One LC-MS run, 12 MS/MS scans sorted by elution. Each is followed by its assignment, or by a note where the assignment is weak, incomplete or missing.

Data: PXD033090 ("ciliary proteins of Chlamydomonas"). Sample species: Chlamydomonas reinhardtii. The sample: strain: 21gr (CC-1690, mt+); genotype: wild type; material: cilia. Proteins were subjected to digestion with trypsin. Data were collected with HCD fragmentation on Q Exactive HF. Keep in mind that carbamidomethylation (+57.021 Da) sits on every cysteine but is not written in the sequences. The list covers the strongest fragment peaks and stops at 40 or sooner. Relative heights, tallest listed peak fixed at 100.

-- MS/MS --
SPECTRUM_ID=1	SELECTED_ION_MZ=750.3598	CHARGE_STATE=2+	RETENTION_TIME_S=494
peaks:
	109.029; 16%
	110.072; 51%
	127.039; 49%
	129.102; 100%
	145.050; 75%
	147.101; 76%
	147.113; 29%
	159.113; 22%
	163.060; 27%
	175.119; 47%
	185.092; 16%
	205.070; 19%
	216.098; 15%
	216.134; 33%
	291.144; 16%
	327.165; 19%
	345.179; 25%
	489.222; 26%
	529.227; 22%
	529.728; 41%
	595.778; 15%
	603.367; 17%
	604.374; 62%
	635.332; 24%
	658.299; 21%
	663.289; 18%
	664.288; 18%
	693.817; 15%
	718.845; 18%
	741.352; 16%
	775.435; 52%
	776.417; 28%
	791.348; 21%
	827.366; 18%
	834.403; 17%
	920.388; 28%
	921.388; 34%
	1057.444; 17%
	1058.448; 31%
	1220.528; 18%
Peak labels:
* 175.12 = y1 +R
* 489.22 = y4 +PGC
* 663.29 = y6 +SS
* 791.35 = y7 +Q
* 920.39 = y8 +E
* 1057.44 = y9 +H
* 529.23 = y9(2+)
* 216.10 = internal ASG
* 110.07 = imm H
* 529.73 = y9(2+) M+1
* 664.29 = y6 M+1
* 921.39 = y8 M+1
* 1058.45 = y9 M+1
Match: LASGLHEQSSPGCR with an M+1 precursor
How sure: 0.90
Chemical formula: C60H99N21O22S; Calculated mass: 1497.6994 Da; Matched intensity: 30%

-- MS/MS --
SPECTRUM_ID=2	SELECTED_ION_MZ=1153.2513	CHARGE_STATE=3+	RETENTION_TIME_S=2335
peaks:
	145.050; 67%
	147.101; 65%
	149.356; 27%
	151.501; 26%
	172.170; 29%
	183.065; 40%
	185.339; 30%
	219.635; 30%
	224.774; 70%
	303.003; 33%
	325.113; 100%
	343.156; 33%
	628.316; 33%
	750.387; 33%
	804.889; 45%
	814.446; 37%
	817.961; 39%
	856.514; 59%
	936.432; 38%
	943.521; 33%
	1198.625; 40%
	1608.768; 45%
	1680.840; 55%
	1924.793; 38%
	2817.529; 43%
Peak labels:
* 814.45 = y8
* 1198.63 = y11 +QQQ
* 1680.84 = y15
* 628.32 = b10(2+)
* 1608.77 = b13 +PQQ
* 804.89 = b13(2+)
Match: LQHQQLHNQQPQQPAPEQQQQQAAAQQLGR with an M+1 precursor
How sure: 0.60

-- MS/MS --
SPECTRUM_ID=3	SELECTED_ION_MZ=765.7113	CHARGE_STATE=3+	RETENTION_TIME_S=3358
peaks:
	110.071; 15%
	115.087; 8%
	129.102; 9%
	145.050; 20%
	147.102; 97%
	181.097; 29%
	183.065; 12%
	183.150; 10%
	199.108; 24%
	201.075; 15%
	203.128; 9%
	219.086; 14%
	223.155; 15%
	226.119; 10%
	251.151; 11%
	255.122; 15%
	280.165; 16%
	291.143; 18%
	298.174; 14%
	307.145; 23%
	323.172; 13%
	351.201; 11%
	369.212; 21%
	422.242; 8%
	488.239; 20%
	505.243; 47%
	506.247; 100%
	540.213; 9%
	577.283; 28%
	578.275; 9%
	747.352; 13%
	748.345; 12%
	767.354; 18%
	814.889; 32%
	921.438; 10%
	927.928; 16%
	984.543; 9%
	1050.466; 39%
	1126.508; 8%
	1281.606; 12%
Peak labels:
* 307.15 = y5(2+)
* 767.35 = y7 +GP
* 921.44 = y9 +GP
* 814.89 = y18(2+)
* 927.93 = y20(2+) +PE
* 129.10 = y1-H2O
* 488.24 = y10-NH3(2+)
* 323.17 = b4-H2O
* 422.24 = b5-H2O
* 115.09 = a2
* 226.12 = internal PGA
* 280.17 = internal PTV-H2O
* 298.17 = internal PTV
* 369.21 = internal APTV
* 110.07 = imm H
Match: AAPTVPEPGAAGGPEAGPGPEAEHK with an M+1 precursor
How sure: 0.60

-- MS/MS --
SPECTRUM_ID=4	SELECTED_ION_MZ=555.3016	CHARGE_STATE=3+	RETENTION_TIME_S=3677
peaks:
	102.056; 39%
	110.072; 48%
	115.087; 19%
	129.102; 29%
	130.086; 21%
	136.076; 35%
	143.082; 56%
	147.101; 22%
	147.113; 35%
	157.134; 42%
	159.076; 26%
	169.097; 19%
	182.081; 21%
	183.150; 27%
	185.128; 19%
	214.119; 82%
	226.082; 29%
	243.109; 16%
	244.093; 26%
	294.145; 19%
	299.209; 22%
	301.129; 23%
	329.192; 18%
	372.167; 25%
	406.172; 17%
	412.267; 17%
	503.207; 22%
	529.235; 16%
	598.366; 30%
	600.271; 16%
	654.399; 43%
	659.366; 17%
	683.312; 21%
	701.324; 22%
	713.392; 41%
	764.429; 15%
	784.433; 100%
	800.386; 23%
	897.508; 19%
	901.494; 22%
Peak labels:
* 147.11 = y1 +K
* 764.43 = y6
* 529.24 = b4
* 600.27 = b5 +A
* 701.32 = b6 +T
* 800.39 = b7 +V
* 129.10 = y1-H2O
* 130.09 = y1-NH3
* 683.31 = b6-H2O
* 102.06 = imm E
* 136.08 = imm Y
Match: RQEDATVVNQYIVK with an M+1 precursor
How sure: 0.90
Chemical formula: C72H119N21O24; Calculated mass: 1661.8737 Da; Matched intensity: 24%; Source protein: Uncharacterized protein (CHLRE_04g225200v5, A0A2K3DUK2)

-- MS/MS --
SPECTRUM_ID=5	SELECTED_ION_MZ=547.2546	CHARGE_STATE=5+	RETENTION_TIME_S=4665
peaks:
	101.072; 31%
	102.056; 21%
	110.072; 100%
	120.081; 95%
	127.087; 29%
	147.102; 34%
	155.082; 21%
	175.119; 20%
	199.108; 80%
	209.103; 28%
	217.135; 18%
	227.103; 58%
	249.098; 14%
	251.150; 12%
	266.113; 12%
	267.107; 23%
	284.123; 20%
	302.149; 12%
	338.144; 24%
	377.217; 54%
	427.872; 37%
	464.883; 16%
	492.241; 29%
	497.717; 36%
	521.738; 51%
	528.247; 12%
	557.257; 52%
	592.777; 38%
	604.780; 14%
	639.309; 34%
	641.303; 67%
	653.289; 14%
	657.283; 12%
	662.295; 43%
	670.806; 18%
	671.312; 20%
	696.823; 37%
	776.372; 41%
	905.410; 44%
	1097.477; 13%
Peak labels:
* 175.12 = y1 +R
* 377.22 = y3 +TT
* 492.24 = y4 +D
* 639.31 = y5 +F
* 776.37 = y6 +H
* 905.41 = y7 +E
* 521.74 = y8(2+) +H
* 557.26 = y9(2+) +A
* 592.78 = y10(2+) +A
* 641.30 = y11(2+) +P
* 427.87 = y11(3+)
* 227.10 = b2 +PE
* 284.12 = b3 +G
* 528.25 = b5 +PF
* 657.28 = b6 +E
* 497.72 = b9(2+) +AEH
* 604.78 = b11(2+) +IT
* 662.30 = b12(2+) +D
* 696.82 = y12-NH3(2+)
* 266.11 = b3-H2O
* 653.29 = b12-H2O(2+)
* 199.11 = a2
* 127.09 = internal GP-CO
* 155.08 = internal GP
* 209.10 = internal AH
* 249.10 = internal EH-H2O
* 251.15 = internal HI
* 267.11 = internal EH
* 302.15 = internal GPF
* 338.14 = internal AEH
* 101.07 = imm Q
* 102.06 = imm E
* 110.07 = imm H
* 120.08 = imm F
Match: PEGPFEAEHITDQPAAHEHFDTTR
How sure: 0.99
Chemical formula: C119H170N34O41; Calculated mass: 2731.2263 Da; Matched intensity: 91%; Source protein: Uncharacterized protein (CHLRE_12g545850v5, A8IY81)

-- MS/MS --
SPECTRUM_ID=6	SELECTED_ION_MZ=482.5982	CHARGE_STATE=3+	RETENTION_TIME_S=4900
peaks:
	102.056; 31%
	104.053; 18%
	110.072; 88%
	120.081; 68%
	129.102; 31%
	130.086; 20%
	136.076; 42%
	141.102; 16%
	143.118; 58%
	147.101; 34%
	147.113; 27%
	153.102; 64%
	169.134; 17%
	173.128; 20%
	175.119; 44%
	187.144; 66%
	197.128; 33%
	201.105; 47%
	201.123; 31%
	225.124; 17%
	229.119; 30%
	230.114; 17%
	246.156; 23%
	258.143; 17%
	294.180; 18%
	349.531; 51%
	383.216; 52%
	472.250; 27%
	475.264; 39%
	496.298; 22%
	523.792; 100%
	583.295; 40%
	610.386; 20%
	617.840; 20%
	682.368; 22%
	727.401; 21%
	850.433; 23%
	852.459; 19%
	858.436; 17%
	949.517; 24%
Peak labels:
* 175.12 = y1 +R
* 583.30 = y5
* 682.37 = y6 +V
* 475.26 = y9(2+) +PAV
* 523.79 = y10(2+) +P
* 949.52 = b10
* 153.10 = b2-H2O
* 143.12 = a2
* 104.05 = imm M
* 110.07 = imm H
Match: GIPMPPAVVSSHPR with an M+1 precursor
How sure: 0.99
Chemical formula: C64H105N19O17S; Calculated mass: 1443.7657 Da; Matched intensity: 36%; Source protein: Dynein heavy chain (CHLRE_01g021950v5, A0A2K3E6A9)

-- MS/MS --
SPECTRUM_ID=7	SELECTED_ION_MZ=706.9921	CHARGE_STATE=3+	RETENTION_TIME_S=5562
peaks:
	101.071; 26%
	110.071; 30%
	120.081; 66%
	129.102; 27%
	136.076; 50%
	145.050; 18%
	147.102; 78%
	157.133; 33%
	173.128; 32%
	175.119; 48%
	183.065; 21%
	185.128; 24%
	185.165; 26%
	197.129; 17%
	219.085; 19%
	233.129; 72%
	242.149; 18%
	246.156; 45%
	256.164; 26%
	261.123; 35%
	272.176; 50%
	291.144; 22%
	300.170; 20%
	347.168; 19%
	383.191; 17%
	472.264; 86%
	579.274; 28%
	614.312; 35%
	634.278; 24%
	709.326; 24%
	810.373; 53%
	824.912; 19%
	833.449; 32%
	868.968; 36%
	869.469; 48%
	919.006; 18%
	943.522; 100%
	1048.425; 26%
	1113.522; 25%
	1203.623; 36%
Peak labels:
* 175.12 = y1 +R
* 709.33 = y6
* 810.37 = y7 +T
* 1048.43 = b11
* 101.07 = imm Q
* 120.08 = imm F
* 136.08 = imm Y
Match: KGWGSGDASSDFLTYQGADR with an M+1 precursor
How sure: 0.60

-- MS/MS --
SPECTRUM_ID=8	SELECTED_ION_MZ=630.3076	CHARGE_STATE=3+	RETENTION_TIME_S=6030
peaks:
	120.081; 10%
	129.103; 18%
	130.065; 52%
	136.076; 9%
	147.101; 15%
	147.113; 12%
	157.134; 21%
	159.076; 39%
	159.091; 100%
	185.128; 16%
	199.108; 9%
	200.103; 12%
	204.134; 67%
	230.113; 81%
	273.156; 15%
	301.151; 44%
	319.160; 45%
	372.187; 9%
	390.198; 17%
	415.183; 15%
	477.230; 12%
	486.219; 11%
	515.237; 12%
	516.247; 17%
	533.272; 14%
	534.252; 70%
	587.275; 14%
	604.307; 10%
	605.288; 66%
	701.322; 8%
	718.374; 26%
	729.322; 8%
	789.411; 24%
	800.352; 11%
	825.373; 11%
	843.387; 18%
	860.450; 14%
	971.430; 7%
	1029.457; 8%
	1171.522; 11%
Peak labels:
* 147.11 = y1 +K
* 204.13 = y2 +G
* 319.16 = y3 +N(deam)
* 390.20 = y4 +A
* 477.23 = y5 +S
* 534.25 = y6 +G
* 605.29 = y7 +A
* 718.37 = y8 +L
* 789.41 = y9 +A
* 860.45 = y10 +A
* 159.08 = b2 +TG
* 230.11 = b3 +A
* 301.15 = b4 +A
* 843.39 = b10
* 1029.46 = b11 +W
* 129.10 = y1-H2O
* 372.19 = y4-H2O
* 587.28 = y7-H2O
* 825.37 = b10-H2O
* 273.16 = a4
* 157.13 = internal AL-CO
* 185.13 = internal AL
* 199.11 = internal PT
* 200.10 = internal GAA
* 415.18 = internal PTTD
* 486.22 = internal PTTDA
* 159.09 = imm W
Match: TGAAPTTDAGWAALAGSAN(deam)GK
How sure: 0.99
Chemical formula: C80H125N23O30; Calculated mass: 1887.8963 Da; Matched intensity: 81%

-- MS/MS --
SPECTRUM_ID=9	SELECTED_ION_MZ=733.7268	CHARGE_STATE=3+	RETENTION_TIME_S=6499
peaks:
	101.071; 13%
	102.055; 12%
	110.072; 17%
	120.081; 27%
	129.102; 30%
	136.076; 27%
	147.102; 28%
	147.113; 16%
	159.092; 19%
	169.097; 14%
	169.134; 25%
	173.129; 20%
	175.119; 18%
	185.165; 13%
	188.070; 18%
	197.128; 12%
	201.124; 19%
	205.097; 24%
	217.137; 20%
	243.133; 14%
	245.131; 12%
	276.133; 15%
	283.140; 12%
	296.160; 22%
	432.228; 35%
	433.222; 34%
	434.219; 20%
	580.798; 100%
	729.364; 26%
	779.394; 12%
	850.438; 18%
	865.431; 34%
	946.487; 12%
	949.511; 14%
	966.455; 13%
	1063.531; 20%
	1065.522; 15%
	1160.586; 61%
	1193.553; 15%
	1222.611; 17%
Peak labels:
* 147.11 = y1 +K
* 432.23 = y4 +PGM
* 865.43 = y9
* 433.22 = y9(2+)
* 1063.53 = y11 +PT
* 1160.59 = y12 +P
* 580.80 = y12(2+)
* 201.12 = b2 +IS
* 129.10 = y1-H2O
* 173.13 = a2
* 283.14 = internal GGPA
* 296.16 = internal PPT
* 102.06 = imm E
* 110.07 = imm H
Match: ISTGGPAILEVPPTPAGHAPGMK with an M+1 precursor
How sure: 0.90
Chemical formula: C98H160N26O29S; Calculated mass: 2197.1565 Da; Matched intensity: 48%; Source protein: Ion transport domain-containing protein (CHLRE_09g390578v5, A0A2K3DE40)

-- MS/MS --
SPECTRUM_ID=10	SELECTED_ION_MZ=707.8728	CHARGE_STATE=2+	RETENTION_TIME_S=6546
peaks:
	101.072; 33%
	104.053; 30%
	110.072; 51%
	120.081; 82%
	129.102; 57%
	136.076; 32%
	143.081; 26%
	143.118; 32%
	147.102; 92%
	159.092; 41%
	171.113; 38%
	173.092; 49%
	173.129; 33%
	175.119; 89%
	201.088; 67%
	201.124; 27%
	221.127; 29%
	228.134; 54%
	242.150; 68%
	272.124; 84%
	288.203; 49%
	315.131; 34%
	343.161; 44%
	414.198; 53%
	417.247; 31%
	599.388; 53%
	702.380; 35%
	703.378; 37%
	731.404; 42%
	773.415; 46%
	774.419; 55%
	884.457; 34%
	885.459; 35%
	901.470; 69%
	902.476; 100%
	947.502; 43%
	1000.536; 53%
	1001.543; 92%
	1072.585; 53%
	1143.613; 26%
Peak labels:
* 175.12 = y1 +R
* 288.20 = y2 +L
* 417.25 = y3 +E
* 702.38 = y6 +AVD
* 773.42 = y7 +A
* 901.47 = y8 +Q
* 1000.54 = y9 +V
* 272.12 = b3 +GDV
* 343.16 = b4 +A
* 414.20 = b5 +A
* 242.15 = internal VAA
* 101.07 = imm Q
* 703.38 = y6 M+1
* 774.42 = y7 M+1
* 902.48 = y8 M+1
* 1001.54 = y9 M+1
Match: GDVAAVQAAVDELR with an M+1 precursor
How sure: 0.99
Chemical formula: C59H100N18O22; Calculated mass: 1412.7260 Da; Matched intensity: 47%; Source protein: Uncharacterized protein (CHLRE_11g467580v5, A0A2K3D7D0)

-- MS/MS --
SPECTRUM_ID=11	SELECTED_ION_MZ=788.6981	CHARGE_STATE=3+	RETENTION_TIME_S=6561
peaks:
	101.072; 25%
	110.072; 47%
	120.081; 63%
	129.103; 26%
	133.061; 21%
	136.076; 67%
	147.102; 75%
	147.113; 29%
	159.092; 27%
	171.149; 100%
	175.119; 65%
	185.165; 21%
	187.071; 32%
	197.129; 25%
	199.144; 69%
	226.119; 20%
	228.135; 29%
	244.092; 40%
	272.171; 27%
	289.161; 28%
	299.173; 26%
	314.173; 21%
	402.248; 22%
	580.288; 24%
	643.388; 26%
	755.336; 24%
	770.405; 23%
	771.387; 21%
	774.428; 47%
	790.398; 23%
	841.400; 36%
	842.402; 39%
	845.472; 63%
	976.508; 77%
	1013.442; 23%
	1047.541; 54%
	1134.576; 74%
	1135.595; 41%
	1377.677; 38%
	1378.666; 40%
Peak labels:
* 147.11 = y1 +K
* 755.34 = b6
* 129.10 = y1-H2O
* 101.07 = imm Q
* 110.07 = imm H
Match: HVMCNLGEALTEQEVEDM(ox)IK with an M+2 precursor
How sure: 0.30

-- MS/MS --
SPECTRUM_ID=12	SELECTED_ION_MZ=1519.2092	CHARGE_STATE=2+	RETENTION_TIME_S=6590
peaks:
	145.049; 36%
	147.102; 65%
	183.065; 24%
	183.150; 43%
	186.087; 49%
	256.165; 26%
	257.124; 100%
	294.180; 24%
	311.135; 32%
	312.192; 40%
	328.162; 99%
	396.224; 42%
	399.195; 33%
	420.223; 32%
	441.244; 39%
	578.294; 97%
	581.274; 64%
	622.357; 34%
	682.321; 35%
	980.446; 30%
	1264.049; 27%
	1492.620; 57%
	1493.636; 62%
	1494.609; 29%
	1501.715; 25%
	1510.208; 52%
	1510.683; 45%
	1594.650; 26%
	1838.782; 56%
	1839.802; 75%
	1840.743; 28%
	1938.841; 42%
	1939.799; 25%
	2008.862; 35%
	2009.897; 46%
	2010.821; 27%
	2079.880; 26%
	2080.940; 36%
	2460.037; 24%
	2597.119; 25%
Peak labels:
* 420.22 = y3 +WSK
* 578.29 = y5 +GT
* 1492.62 = y12
* 1838.78 = y16
* 2008.86 = y18 +AV
* 186.09 = b2 +GQ
* 257.12 = b3 +A
* 328.16 = b4 +A
* 441.24 = b5 +I
* 311.14 = b4-NH3
* 1510.21 = prec-NH3(2+)
* 256.17 = internal AAI
Match: GQAAIASMNLAAVSSATPCRPCEDGTWSK with an M+1 precursor
How sure: 0.85
Chemical formula: C125H202N38O44S3; Calculated mass: 3035.3899 Da; Matched intensity: 39%; Source protein: Tyrosine-protein kinase ephrin type A/B receptor-like domain-containing protein (CHLRE_16g650600v5, A8J9H7)